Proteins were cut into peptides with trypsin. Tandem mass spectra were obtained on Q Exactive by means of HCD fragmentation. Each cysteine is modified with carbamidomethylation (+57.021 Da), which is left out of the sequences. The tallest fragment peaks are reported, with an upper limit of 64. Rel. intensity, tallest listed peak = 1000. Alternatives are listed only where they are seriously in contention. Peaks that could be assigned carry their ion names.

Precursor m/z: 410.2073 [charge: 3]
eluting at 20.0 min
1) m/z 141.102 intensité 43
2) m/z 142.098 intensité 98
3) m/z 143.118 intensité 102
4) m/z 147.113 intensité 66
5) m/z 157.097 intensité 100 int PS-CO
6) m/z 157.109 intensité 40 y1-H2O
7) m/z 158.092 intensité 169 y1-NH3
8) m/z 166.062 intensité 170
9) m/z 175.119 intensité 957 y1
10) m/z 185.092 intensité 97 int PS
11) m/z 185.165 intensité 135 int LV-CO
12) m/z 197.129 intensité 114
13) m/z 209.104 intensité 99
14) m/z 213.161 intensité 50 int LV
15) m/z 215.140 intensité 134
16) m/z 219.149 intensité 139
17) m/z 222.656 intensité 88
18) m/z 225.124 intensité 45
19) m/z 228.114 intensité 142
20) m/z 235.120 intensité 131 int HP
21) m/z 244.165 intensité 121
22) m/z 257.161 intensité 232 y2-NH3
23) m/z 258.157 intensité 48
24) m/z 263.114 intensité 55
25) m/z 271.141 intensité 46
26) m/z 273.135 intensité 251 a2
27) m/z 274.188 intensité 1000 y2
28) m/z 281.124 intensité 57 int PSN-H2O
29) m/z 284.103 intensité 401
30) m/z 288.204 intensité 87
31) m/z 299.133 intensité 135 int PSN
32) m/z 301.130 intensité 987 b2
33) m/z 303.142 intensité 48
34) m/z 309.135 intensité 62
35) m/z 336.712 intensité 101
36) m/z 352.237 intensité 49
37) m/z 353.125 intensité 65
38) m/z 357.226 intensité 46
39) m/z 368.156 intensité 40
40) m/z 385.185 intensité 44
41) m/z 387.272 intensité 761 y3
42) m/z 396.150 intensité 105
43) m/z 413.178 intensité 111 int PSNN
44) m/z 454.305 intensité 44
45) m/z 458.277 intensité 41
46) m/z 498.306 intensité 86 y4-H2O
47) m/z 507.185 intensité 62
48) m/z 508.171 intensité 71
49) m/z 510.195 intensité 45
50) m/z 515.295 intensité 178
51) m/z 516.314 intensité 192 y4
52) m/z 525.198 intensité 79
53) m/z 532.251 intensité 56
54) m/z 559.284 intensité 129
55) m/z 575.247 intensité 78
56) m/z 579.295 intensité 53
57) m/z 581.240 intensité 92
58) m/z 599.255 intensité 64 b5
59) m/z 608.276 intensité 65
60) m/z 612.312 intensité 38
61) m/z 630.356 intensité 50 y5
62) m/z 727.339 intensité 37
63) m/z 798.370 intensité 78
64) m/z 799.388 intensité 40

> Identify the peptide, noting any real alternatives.
1. YHPSNNELVR (0.99)

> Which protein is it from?
40S ribosomal protein S8 (MMYC01_200759, A0A175WGV3), residues 72 to 81.

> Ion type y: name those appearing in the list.
y1, y2, y3, y4 and y5.

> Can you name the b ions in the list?
b2 and b5.